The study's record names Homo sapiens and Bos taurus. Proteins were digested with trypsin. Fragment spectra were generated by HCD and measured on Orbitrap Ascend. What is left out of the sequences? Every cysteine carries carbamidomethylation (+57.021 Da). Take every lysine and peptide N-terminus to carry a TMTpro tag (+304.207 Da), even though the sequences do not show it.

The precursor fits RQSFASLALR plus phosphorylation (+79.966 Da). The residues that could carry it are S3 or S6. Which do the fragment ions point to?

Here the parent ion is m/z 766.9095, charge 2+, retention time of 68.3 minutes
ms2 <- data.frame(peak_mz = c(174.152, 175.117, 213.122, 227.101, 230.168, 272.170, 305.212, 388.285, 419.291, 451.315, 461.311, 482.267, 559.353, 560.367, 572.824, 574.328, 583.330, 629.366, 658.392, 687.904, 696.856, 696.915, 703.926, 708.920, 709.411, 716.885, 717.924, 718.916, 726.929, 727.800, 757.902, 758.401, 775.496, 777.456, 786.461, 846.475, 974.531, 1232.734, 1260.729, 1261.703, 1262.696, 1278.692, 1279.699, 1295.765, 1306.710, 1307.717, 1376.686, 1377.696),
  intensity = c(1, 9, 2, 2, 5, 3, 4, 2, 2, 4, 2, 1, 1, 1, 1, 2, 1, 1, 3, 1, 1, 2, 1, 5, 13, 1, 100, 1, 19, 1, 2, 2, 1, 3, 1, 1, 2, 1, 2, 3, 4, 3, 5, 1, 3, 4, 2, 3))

What is seen for y5 at 559.353 and y7 at 777.456 fits S3 and does not fit S6. RQS(+79.97)FASLALR, modified at S3.

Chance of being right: 98%
Annotation: y1 175.117; y5 559.353; y7 777.456; b1 461.311; y8-H3PO4 846.475; y9-H3PO4 974.531; b3-H3PO4 658.392; b6-H3PO4²⁺ 482.267; b8-H3PO4²⁺ 574.328; b9-H3PO4 1260.729; prec-H3PO4²⁺ 717.924; prec-H2O²⁺ 757.902; prec-NH3²⁺ 758.401; cleaved tag 305.212